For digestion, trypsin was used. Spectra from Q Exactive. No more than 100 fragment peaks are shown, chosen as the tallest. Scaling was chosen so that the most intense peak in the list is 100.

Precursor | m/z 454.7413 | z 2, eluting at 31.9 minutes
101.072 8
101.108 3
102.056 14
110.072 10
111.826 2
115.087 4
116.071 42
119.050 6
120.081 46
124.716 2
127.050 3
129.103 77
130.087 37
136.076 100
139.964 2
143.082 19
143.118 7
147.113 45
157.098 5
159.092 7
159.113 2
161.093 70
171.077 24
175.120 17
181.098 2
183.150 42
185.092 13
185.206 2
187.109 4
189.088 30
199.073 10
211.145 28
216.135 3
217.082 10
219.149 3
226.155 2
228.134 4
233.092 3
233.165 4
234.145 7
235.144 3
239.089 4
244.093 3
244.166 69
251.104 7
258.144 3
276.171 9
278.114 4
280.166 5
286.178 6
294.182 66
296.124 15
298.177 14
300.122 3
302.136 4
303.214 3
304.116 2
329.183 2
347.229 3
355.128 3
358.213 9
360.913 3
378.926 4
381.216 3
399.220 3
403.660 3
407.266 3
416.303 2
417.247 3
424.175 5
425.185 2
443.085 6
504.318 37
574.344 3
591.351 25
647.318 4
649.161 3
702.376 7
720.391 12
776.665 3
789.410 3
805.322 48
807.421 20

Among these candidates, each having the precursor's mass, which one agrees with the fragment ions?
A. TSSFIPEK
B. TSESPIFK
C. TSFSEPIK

The answer is TSESPIFK, option B. b and y ions with a match: 4 for A, 8 for B and 4 for C.

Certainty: almost certain, 99%
Matched peaks:
immonium K 101.108
immonium E 102.056
immonium F 120.081
y1-H2O 129.103
y1-NH3 130.087
y1 147.113
a2 161.093
b2-H2O 171.077
b2 189.088
y2-H2O 276.171
internal SPI-H2O 280.166
y2 294.182
internal SPI 298.177
b3-H2O 300.122
internal SES 304.116
internal PIF 358.213
y3 407.266
y4 504.318
y5 591.351
y6 720.391
y7-H2O 789.410
y7 807.421